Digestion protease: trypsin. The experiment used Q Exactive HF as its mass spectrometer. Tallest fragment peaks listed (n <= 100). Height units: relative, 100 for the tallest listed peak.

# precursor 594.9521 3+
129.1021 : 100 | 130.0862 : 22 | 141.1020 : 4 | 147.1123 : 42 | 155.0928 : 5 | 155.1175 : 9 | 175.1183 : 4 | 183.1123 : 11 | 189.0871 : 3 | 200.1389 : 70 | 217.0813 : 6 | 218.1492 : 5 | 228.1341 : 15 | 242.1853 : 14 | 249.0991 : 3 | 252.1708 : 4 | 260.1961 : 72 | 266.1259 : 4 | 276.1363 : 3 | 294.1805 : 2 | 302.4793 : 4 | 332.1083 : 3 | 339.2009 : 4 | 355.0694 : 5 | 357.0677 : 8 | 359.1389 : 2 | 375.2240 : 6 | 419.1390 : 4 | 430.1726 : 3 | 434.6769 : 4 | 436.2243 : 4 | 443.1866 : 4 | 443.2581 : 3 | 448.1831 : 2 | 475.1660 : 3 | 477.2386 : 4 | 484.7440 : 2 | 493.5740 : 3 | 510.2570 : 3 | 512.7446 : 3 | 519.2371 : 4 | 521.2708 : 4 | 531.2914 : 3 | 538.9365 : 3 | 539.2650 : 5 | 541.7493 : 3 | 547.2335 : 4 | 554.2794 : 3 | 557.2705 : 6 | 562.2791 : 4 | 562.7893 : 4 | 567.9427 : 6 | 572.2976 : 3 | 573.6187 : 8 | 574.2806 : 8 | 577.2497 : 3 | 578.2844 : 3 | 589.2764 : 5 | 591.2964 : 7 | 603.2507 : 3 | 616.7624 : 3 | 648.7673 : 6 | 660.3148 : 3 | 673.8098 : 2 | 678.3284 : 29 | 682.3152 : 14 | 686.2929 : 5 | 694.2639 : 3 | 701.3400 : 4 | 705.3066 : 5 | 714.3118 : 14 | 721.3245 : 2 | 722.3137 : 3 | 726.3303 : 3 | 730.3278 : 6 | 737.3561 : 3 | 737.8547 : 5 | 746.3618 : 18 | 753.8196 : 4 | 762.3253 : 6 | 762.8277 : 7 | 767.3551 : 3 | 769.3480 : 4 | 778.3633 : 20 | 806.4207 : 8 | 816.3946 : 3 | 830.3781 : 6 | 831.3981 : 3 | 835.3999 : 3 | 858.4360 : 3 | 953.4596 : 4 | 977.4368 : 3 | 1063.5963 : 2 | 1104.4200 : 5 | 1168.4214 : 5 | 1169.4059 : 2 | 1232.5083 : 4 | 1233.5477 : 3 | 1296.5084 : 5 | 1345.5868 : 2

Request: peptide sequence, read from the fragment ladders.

The precursor ion at m/z 594.9521 carries charge 3+, so its neutral mass is 1781.834 Da.

y ladder, starting at 19.018 for water plus a proton, read from the C-terminus:
y1 147.1123: +128.0945 = K
y2 260.1961: +113.0838 = L/I
y3 375.2240: +115.0279 = D
y5 591.2964: +216.0724 = a gap that could be D + T, or E + S
y6 678.3284: +87.0320 = S
y7 806.4207: +128.0923 = K
y8 953.4596: +147.0389 = M(+15.99)
Delta (MH+ - last y): 829.38 = a gap, left open

From a start of one proton (1.007), the b ions read from the N-terminal end:
b2 228.1341: +227.1268 = a gap that could be A + R, or L/I + N, or Q + V
b4 443.2581: +215.1240 = a gap that could be K + S
b5 572.2976: +129.0395 = E
b6 701.3400: +129.0424 = E
b7 830.3781: +129.0381 = E

What the steps support is [227.1268 Da][215.1240 Da]EEEM(ox)KS[216.0724 Da]DLK; they leave the rest open. Read L as L or I.

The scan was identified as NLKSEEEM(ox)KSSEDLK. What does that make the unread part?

The gap of 227.1268 is NL, calculated 227.127.
The gap of 215.1240 is KS, calculated 215.127.
The gap of 216.0724 is SE, calculated 216.075.
The peptide's calculated mass is 1781.835 Da.

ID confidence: 99%
Peaks accounted for: 147.1123: y1+ | 260.1961: y2+ | 375.2240: y3+ | 591.2964: y5+ | 678.3284: y6+ | 806.4207: y7+ | 953.4596: y8+ | 477.2386: y8++ | 541.7493: y9++ | 714.3118: y12++ | 778.3633: y13++ | 228.1341: b2+ | 443.2581: b4+ | 572.2976: b5+ | 701.3400: b6+ | 830.3781: b7+ | 977.4368: b8+ | 762.3253: b13++ | 129.1021: y1-H2O+ | 130.0862: y1-NH3+ | 242.1853: y2-H2O+ | 574.2806: y5-NH3+ | 660.3148: y6-H2O+ | 682.3152: y12-CH4SO++ | 705.3066: y12-H2O++ | 746.3618: y13-CH4SO++ | 769.3480: y13-H2O++ | 339.2009: b3-NH3+ | 753.8196: b13-NH3++ | 200.1389: a2+ | 573.6187: p-CH4SO+++ | 589.2764: p-NH3+++ | 189.0871: internal SE-CO | 217.0813: internal SE | 276.1363: internal M(ox)K | 332.1083: internal SED | 419.1390: internal SSED | 475.1660: internal SEEE | 762.8277: b13++ M+1